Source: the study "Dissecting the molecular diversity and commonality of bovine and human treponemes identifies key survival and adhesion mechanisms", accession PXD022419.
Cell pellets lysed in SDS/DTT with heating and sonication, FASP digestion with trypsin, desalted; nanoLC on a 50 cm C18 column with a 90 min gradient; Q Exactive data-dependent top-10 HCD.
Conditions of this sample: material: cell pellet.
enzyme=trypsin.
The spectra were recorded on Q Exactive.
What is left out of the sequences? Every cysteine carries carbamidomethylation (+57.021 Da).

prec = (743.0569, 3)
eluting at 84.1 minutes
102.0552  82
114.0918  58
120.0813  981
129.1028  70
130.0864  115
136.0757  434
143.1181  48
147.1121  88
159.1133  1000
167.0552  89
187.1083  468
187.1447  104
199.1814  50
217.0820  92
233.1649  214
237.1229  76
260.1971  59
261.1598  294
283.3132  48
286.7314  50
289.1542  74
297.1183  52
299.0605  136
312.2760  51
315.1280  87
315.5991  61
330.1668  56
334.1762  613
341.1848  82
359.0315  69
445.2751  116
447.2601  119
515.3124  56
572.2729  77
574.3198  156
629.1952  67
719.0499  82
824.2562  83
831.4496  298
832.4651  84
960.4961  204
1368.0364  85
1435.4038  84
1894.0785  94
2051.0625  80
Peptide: SVFLIDTYNTLESGIENAIK (probable, 90%)
Modified residues: none
Molecular formula: C100H159N23O34
Theoretical neutral mass: 2226.1420 Da
Mass error: +3.1 ppm
Intensity explained: 76%
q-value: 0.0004
Explained peaks:
- y1, 147.1121
- y2, 260.1971
- y4, 445.2751
- y5, 574.3198
- y8, 831.4496
- y9, 960.4961
- b2, 187.1083
- b3, 334.1762
- b4, 447.2601
- y1-H2O, 129.1028
- y1-NH3, 130.0864
- a2, 159.1133
- int. DT, 217.0820
- int. FL-CO, 233.1649
- int. FL, 261.1598
- int. ENA-H2O, 297.1183
- int. ENA, 315.1280
- int. IDT, 330.1668
- immonium E, 102.0552
- immonium F, 120.0813
- immonium Y, 136.0757